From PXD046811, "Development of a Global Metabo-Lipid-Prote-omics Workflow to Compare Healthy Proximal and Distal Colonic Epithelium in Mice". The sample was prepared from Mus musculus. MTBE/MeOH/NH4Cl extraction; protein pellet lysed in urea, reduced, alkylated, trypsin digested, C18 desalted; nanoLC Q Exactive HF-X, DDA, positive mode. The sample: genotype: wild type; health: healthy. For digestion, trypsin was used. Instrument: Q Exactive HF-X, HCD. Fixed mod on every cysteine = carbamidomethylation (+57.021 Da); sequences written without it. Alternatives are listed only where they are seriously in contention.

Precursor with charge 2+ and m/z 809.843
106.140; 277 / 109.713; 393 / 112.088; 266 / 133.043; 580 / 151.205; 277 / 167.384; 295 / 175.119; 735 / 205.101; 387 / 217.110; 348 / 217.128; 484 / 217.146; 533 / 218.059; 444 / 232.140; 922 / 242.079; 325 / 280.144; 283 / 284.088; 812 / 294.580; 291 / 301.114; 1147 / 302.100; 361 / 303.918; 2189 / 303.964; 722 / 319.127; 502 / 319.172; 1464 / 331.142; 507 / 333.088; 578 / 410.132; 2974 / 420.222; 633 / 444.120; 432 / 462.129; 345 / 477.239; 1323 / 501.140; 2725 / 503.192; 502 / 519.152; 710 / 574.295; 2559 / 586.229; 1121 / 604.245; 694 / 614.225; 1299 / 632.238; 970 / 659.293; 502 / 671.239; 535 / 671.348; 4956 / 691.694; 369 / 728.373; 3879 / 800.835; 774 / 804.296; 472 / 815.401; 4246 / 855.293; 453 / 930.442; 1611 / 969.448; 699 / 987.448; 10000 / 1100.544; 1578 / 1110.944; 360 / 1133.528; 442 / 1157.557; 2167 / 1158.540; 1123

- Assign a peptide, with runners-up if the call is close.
  EGDCGLGDSGPPGTSGR
Chance of being right: 0.99

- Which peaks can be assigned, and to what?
    175.12 y1+
  232.14 y2+
  319.17 y3+
  420.22 y4+
  477.24 y5+
  574.30 y6+
  671.35 y7+
  728.37 y8+
  815.40 y9+
  930.44 y10+
  987.45 y11+
  1100.54 y12+
  1157.56 y13+
  659.29 y14++
  302.10 b3+
  462.13 b4+
  519.15 b5+
  632.24 b6+
  804.30 b8+
  969.45 y11-H2O+
  284.09 b3-H2O+
  444.12 b4-H2O+
  501.14 b5-H2O+
  614.23 b6-H2O+
  671.24 b7-H2O+
  604.25 a6+
  800.84 p-H2O++
  218.06 int CG
  331.14 int CGL
  333.09 int GDC
  112.09 imm(R-NH3)
  133.04 imm(C(cam))

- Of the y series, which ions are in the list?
  y1, y2, y3, y4, y5, y6, y7, y8, y9, y10, y11, y12, y13 and y14.

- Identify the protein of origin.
  Carboxypeptidase D (Cpd, O89001), residues 191 to 207.

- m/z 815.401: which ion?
  The ion y9+ gives the peak at m/z 815.401; it corresponds to the last 9 residues (SGPPGTSGR), charge 1+.